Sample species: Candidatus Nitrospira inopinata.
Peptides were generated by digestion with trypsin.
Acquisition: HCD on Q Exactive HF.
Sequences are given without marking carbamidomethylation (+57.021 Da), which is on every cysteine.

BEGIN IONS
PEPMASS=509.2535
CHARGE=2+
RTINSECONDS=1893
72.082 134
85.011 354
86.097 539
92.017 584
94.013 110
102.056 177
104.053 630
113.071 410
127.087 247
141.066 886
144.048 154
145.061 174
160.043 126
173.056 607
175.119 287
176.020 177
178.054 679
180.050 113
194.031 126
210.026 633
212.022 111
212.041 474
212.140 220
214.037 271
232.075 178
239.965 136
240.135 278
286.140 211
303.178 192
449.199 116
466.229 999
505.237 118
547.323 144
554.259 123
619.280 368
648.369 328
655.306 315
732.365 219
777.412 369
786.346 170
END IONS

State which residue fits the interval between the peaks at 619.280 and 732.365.
The residue mass of leucine or isoleucine (L/I) is 113.084, which matches the gap of 113.085.

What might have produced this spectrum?
(+43.01)-ELLNSDAGR [90%]

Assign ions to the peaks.
175.12: y(1) +R, 303.18: y(3) +AG, 505.24: y(5) +SD, 619.28: y(6) +N, 732.37: y(7) +L, 173.06: b(1) +(+43.01)-E, 286.14: b(2) +L, 145.06: a(1), 86.10: L/I immonium, 102.06: E immonium

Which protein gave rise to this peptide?
1,4-alpha-glucan branching enzyme GlgB (glgB, A0A0S4KTH6), residues 689 to 697.

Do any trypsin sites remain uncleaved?
No missed sites.

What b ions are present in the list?
b1 and b2.

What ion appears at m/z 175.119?
The peak at m/z 175.119 comes from y(1), that is, the last residue (R), charge 1+.